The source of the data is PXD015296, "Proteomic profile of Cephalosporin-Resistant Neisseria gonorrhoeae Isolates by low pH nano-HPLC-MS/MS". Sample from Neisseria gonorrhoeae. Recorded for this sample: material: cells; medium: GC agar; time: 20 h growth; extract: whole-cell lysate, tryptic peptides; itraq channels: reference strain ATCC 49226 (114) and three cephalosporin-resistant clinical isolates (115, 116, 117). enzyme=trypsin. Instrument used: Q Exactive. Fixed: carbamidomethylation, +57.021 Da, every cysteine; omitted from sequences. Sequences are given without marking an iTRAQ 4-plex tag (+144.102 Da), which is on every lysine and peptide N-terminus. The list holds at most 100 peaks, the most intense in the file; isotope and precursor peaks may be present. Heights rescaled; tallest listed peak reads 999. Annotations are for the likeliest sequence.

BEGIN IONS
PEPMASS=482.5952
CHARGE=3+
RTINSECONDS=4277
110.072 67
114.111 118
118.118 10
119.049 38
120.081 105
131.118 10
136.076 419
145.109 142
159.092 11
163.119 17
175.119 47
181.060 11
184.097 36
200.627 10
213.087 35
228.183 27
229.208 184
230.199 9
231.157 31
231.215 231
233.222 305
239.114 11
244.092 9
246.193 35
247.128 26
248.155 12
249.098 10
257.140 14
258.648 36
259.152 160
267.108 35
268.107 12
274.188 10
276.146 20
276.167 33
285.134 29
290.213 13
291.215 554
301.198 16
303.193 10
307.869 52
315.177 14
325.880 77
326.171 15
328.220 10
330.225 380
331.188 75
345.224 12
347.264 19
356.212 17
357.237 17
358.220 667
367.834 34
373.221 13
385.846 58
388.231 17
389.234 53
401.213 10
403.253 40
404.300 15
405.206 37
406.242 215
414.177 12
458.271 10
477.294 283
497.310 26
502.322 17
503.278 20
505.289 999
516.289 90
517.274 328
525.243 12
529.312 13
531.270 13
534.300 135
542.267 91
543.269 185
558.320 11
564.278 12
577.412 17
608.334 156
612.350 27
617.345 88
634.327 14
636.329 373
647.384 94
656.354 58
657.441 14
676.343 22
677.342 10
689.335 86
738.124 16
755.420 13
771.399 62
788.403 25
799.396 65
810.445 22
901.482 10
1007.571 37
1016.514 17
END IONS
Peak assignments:
* 291.215 = y1+
* 406.242 = y2+
* 534.300 = y3+
* 647.384 = y4+
* 810.445 = y5+
* 259.152 = b2+
* 358.220 = b3+
* 505.289 = b4+
* 636.329 = b5+
* 799.396 = b6+
* 274.188 = y1-NH3+
* 388.231 = y2-H2O+
* 516.289 = y3-H2O+
* 517.274 = y3-NH3+
* 258.648 = y3-H2O++
* 231.157 = a2+
* 330.225 = a3+
* 477.294 = a4+
* 608.334 = a5+
* 771.399 = a6+
* 244.092 = QD internal
* 120.081 = F immonium
* 136.076 = Y immonium
* 145.109 = whole tag
* 114.111 = reporter
Peptide call: GGVFMYLQDK 99%
Modifications: only the fixed ones
Monoisotopic mass: 1444.7628 Da
Matched intensity: 66%
Cleavages seen: 8 of 9
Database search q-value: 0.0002
Protein's organism: Neisseria gonorrhoeae
Measured neutral mass: 1444.764 Da
Order not shown by the fragments: G1-G2
Probably mixed in: WPDIVFHETR [z=3] - y1+ 175.119, y2+ 276.167, y3+ 405.206, y4+ 542.267, b3+ 543.269, b4+ 656.354, y5+ 689.335, b5+ 755.420, y6+ 788.403, y8+ 1016.514